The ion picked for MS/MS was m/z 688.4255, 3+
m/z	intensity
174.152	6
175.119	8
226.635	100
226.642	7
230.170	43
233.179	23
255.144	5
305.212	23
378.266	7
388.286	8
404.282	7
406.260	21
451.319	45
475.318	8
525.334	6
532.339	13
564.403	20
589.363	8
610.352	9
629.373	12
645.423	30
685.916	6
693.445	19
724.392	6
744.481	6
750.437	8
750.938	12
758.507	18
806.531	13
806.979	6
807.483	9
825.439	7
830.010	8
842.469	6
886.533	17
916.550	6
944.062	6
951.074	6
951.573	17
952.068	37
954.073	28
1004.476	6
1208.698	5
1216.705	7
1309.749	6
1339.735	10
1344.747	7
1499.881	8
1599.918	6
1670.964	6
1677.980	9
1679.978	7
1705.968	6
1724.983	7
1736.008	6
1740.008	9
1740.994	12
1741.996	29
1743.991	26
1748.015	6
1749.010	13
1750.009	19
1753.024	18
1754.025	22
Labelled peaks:
ion	m/z
y1	451.319
y2	564.403
y3	693.445
y4	806.531
b1	406.260
b3	610.352
b5	724.392
b6	825.439
b7 2+	629.373
b8 2+	685.916
b9 2+	750.437
b10 2+	806.979
a1	378.266
a2	525.334
cleaved tag	305.212
b9 2+ M+1	750.938
b10 2+ M+1	807.483
First choice: (tmtpro)-TFGGGTK(tmtpro)LEIK(tmtpro)
Confidence: 0.50
Next best: (tmtpro)-TFGGGTK(tmtpro)LELK(tmtpro), 0.50
Neutral mass: 2062.255 Da

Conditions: Sample: Mus musculus. Tissue fractions run on short gels, in-gel trypsin digestion, 18-plex TMT labelling, basic pH reverse phase fractionation, nano C18 LC-MS/MS (90 min gradient) on Orbitrap Exploris 480, data-dependent HCD. Conditions of this sample: run type: fraction series; material: soleus muscle; fraction: 30. Enzyme: trypsin. The spectra come from Orbitrap Exploris 480, and fragmentation was by HCD.